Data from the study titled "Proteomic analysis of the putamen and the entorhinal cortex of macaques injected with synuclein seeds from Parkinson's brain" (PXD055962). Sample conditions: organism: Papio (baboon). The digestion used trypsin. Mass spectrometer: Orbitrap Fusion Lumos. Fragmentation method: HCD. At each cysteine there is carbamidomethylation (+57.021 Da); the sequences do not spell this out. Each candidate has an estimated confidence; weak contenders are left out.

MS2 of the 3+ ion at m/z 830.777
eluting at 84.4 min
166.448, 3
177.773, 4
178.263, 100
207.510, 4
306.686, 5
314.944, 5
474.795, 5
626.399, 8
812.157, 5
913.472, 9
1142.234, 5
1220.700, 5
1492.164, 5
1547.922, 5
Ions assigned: 626.399 y6, 913.472 y9, 1220.700 b12
Putative IDs:
  LRPGPGSLLDTIEDLGDDPALGLR (0.60)